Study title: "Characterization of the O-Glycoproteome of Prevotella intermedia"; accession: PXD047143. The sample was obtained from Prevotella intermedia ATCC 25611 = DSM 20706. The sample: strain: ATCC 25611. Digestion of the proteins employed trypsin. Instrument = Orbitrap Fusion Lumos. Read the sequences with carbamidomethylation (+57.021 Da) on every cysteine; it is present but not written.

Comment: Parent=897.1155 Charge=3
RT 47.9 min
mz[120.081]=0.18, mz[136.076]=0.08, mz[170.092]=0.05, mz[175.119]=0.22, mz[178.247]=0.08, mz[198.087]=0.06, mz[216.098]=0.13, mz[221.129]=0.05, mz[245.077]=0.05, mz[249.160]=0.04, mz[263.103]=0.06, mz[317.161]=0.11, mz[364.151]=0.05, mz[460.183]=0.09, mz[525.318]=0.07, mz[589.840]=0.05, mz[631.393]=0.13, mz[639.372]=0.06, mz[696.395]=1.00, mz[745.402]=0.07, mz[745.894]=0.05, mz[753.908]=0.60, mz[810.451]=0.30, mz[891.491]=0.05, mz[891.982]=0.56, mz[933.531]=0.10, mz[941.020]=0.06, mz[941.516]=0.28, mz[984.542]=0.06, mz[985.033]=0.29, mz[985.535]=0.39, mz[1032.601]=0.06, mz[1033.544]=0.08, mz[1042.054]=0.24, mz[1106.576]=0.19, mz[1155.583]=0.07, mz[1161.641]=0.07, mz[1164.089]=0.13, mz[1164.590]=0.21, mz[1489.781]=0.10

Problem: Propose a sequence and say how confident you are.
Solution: GGTFDENSVYIN[Deamidated]NVEVYRPFLVR 90%; or GGTFDENSVYINN[Deamidated]VEVYRPFLVR 10%
Localization is not certain.

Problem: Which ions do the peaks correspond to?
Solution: imm(F) = 120.081, imm(Y) = 136.076, y1+ = 175.119, b3-H2O+ = 198.087, b3+ = 216.098, DE internal = 245.077, FD internal = 263.103, TFD internal = 364.151, b5-H2O+ = 460.183, y8++ = 525.318, y9++ = 589.840, y5+ = 631.393, y10++ = 639.372, y11++ = 696.395, y12-NH3++ = 745.402, y12++ = 753.908, y13++ = 810.451, y14++ = 891.982, y7-NH3+ = 933.531, y15++ = 941.516, y16++ = 985.033, y16++ iso1 = 985.535, y8-NH3+ = 1032.601, y17-NH3++ = 1033.544, y17++ = 1042.054, y18++ = 1106.576, y19-NH3++ = 1155.583, y9-NH3+ = 1161.641, y19++ = 1164.089, y19++ iso1 = 1164.590, y12-NH3+ = 1489.781

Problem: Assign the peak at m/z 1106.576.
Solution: The signal at m/z 1106.576 is annotated y18++: the last 18 residues (ENSVYINNVEVYRPFLVR), charge 2+.